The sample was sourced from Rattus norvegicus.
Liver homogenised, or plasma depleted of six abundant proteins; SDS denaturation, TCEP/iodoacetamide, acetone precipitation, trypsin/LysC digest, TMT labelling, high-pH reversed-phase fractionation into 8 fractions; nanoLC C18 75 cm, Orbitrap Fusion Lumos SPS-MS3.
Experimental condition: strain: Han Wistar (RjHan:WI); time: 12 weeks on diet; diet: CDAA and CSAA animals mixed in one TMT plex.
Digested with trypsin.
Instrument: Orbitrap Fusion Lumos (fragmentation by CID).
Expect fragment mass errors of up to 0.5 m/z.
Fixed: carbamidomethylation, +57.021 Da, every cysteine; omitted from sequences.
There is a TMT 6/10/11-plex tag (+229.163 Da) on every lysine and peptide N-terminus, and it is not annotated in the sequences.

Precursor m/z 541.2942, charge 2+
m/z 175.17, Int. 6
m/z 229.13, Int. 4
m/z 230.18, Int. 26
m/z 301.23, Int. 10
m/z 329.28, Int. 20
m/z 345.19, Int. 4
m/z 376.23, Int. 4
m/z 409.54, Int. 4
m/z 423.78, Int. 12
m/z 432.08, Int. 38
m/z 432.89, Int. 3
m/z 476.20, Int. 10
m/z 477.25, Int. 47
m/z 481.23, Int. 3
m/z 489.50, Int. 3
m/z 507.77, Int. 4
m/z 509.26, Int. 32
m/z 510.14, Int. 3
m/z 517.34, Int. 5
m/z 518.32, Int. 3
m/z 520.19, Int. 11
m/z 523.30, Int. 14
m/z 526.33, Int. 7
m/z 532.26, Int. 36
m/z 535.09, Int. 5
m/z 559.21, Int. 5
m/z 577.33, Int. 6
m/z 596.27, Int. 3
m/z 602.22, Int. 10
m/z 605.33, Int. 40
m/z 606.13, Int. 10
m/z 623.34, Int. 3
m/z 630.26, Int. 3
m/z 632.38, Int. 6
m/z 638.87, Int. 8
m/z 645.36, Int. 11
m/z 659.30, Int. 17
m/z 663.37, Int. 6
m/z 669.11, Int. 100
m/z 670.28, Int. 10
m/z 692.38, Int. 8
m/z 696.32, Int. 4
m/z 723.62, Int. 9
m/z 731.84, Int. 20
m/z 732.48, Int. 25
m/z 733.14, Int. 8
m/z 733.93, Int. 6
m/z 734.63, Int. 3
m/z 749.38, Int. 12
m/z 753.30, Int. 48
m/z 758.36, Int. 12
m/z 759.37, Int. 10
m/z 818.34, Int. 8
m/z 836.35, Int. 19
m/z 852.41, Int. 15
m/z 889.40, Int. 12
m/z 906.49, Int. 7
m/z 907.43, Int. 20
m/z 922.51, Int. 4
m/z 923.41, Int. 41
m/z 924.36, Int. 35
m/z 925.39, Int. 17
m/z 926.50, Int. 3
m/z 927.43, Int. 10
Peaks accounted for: 175.17 = y1, 477.25 = y5, 753.30 = y7, 329.28 = b1, 476.20 = b2, 605.33 = b3, 692.38 = b4, 749.38 = b5, 836.35 = b6, 907.43 = b7, 229.13 = y2-17, 818.34 = b6-18, 889.40 = b7-18, 301.23 = a1, 577.33 = a3, 532.26 = precursor-18^2+
Best candidate: VFESGSAR [99%]
Molecular formula: C44[13C]4H77N12[15N]O15
Theoretical neutral mass: 1080.5767 Da
Mass error: -2.6 ppm
Backbone bonds with an ion: 7 of 7
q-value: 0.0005
From protein: Mannosyl-oligosaccharide glucosidase (Mogs, O88941)
Protein positions: 332-339
Neutral mass: 1080.574 Da
Residues whose order the peaks leave open: none